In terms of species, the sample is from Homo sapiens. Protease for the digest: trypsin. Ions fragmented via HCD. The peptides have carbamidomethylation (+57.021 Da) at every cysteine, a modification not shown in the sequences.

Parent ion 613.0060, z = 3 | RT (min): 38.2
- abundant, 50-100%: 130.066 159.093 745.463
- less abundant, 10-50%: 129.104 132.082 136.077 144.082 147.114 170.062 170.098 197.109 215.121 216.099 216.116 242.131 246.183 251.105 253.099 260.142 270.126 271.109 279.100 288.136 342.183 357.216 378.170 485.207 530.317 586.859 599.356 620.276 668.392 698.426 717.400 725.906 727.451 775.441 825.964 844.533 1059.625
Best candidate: WTVDYLSQVGGKKEVK 99%
Mass error: +9.8 ppm | Cleavages seen: 10 of 15 | From protein: tRNA wybutosine-synthesizing protein 5 (TYW5, A2RUC4) | Protein positions: 44-59 | Taxon: Homo sapiens | Stretches of unproven order: S7-Q8, G10-E14
Peak identities: y1-H2O 129.104, Imm-Y 136.077, y1 147.114, Imm-W 159.093, SQ internal 216.099, y2 246.183, DY-CO internal 251.105, a2 260.142, b2-H2O 270.126, DY internal 279.100, b2 288.136, QVGG internal 342.183, y3-H2O 357.216, VDY internal 378.170, y10++ 530.317, y11++ 586.859, y12++ 668.392, y13++ 725.906, y7-H2O 727.451, y7 745.463, y14++ 775.441, y15++ 825.964, y8 844.533, y10 1059.625